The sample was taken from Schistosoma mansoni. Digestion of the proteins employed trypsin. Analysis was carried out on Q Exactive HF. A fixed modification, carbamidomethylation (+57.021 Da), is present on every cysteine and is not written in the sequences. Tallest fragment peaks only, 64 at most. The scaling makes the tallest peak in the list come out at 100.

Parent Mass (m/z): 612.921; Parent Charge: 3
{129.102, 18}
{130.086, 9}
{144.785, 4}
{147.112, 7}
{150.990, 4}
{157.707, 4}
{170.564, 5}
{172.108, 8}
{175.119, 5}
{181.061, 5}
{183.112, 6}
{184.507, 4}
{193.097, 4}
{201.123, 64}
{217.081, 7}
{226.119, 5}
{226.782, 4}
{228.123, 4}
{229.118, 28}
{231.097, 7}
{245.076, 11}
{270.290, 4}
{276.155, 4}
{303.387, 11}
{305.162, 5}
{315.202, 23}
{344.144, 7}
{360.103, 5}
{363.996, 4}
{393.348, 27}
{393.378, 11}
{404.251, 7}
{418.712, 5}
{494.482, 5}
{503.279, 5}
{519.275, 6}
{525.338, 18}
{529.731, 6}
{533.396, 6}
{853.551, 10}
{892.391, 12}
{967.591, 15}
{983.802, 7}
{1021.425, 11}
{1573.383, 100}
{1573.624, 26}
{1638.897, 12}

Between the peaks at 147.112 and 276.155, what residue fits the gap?
The spacing comes out at 129.043. That corresponds to glutamate (E), residue mass 129.043.

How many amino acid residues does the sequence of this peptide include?
15 residues in total.

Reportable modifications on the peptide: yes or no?
Yes. To report: deamidation on N12.

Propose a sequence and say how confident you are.
VEDLDEDEEDEN(+0.98)KEK (near certain, 98%)

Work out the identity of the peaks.
129.102  y1-H2O
130.086  y1-NH3
147.112  y1
201.123  a2
229.118  b2
276.155  y2
344.144  b3
360.103  int(DED)
404.251  y3
519.275  y4
892.391  y7
1021.425  y8